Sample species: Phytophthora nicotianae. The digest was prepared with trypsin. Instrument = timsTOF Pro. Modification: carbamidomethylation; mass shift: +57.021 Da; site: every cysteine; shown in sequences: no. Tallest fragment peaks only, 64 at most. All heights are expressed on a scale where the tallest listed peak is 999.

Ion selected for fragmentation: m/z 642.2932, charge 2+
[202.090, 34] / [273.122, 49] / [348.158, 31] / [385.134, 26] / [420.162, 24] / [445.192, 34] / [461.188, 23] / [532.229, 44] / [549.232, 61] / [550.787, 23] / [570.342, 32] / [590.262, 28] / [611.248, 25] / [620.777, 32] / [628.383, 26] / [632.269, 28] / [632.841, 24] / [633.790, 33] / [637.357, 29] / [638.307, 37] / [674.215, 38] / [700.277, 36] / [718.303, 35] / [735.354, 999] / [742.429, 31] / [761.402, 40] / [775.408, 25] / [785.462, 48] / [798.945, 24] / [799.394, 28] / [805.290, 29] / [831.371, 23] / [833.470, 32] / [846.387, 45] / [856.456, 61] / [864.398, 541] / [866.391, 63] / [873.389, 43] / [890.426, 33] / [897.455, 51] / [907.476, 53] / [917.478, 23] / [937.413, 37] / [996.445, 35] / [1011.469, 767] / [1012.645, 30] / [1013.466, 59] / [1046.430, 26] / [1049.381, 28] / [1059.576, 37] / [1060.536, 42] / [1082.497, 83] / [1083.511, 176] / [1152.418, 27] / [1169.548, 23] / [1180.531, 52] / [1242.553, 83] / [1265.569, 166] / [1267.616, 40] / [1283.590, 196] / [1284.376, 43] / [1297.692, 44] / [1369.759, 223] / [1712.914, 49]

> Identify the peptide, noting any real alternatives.
NSAFEPASMMAK, near certain, 99%

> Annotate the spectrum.
638.307 y6; 735.354 y7; 864.398 y8; 1011.469 y9; 1082.497 y10; 1169.548 y11; 273.122 b3; 549.232 b5; 846.387 y8-H2O; 633.790 parent-NH3^2; 348.158 int AFE

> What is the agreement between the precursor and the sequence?
Calculation gives m/z 642.2916, hence an error of +2.5 ppm.

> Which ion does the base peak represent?
m/z: 735.354 | Ion: y7 | Description: the last 7 residues (PASMMAK), charge 1+